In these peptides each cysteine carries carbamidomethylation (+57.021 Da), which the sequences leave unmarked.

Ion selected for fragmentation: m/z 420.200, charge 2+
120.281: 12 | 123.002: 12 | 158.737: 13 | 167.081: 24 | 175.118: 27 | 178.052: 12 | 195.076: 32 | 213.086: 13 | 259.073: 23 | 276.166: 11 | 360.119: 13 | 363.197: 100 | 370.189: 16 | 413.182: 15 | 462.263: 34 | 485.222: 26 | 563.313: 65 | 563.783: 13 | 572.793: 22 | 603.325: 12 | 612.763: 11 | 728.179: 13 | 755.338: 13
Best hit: EM(+15.99)TVSTR
Match confidence: firm, 99%
Competing matches: none found
Molecular formula: C32H58N10O14S; Matched intensity: 54%; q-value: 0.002; Protein: Ubiquitin carboxyl-terminal hydrolase (usp-4, V6CJY2); Position in protein: 769-775; Protein's organism: Caenorhabditis elegans
Peak annotations: 175.118: y1, 213.086: b2-CH4SO, 259.073: b2-H2O, 276.166: y2, 360.119: b3-H2O, 363.197: y3, 462.263: y4, 563.313: y5

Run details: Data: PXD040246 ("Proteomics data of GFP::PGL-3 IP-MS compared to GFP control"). Derived from Caenorhabditis elegans. Conditions of this sample: material: embryos; treatment: heat stress (26 °C); extract: GFP-Trap immunoprecipitation. Digestion was done with trypsin. Precursors were fragmented using HCD; instrument: Orbitrap Exploris 480.